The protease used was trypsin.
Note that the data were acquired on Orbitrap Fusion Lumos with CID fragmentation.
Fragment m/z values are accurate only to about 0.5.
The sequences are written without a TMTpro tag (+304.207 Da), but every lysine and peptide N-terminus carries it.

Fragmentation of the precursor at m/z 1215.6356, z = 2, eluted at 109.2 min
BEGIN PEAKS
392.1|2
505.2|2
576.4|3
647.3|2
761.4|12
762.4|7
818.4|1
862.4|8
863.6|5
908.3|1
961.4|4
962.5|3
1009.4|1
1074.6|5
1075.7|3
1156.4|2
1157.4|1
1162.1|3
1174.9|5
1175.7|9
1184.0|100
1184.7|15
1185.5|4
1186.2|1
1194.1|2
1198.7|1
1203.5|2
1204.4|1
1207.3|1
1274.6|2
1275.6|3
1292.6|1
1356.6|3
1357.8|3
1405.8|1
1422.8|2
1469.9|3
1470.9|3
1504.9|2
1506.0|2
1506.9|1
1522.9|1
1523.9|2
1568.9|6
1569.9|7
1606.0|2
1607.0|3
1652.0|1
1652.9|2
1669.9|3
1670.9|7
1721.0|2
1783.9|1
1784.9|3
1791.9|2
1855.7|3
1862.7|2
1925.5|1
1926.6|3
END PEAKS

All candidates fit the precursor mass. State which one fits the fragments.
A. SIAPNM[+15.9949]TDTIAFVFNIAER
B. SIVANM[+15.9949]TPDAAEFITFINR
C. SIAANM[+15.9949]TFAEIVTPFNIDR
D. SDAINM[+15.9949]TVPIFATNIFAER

Option C: SIAANM[+15.9949]TFAEIVTPFNIDR.

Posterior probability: 99%
Assignments:
761.4: y6 or b5
862.4: y7
1568.9: b12
863.6: y7 iso1
1074.6: y9
961.4: y8
1469.9: b11
576.4: b3
1470.9: b11 iso1
1356.6: b10
962.5: y8 iso1
1075.7: y9 iso1
505.2: b2
1506.0: y13-NH3
1156.4: b8
1506.9: y13-NH3 iso1
1157.4: b8 iso1